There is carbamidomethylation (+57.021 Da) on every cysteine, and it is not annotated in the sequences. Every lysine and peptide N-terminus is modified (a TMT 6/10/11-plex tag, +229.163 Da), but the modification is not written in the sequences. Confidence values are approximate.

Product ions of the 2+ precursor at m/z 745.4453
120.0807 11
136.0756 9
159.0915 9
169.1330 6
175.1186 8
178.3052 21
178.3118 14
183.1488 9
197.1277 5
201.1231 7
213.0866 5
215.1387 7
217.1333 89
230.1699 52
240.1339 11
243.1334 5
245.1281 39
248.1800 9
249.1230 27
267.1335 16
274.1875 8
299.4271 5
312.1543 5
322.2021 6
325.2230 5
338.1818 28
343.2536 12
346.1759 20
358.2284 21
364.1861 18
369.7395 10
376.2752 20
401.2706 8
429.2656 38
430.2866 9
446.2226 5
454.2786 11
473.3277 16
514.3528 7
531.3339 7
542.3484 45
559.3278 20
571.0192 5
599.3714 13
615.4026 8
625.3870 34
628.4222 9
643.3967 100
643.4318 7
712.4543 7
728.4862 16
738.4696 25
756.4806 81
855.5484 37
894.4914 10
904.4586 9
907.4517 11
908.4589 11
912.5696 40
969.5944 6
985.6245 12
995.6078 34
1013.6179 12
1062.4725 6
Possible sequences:
- QALTIVGTLPFT - 0.99
Modifications: only the fixed ones
Calculated monoisotopic mass: 1488.8755 Da
Cleavages seen: 10 of 11
From protein: Angiotensin-converting enzyme 2 (Ace2, Q8R0I0)
Species: Mus musculus
Termini: one end was not made by the enzyme
Order taken from the database: F11-T12
Peak annotations: 120.0807 imm(F); 197.1277 int(LT-H2O); 215.1387 int(LT); 217.1333 int(PF-CO); 230.1699 intact tag; 245.1281 int(PF); 249.1230 y2-H2O; 267.1335 y2; 346.1759 y3-H2O; 358.2284 b1; 364.1861 y3; 401.2706 a2; 429.2656 b2; 514.3528 a3; 542.3484 b3; 615.4026 a4; 625.3870 b4-H2O; 643.3967 b4; 728.4862 a5; 738.4696 b5-H2O; 756.4806 b5; 855.5484 b6; 912.5696 b7; 985.6245 a8; 995.6078 b8-H2O; 1013.6179 b8

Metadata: The sample was obtained from Mus musculus. Proteins were proteolysed with trypsin. The mass spectrometer used was Orbitrap Fusion Lumos, with HCD as the fragmentation method.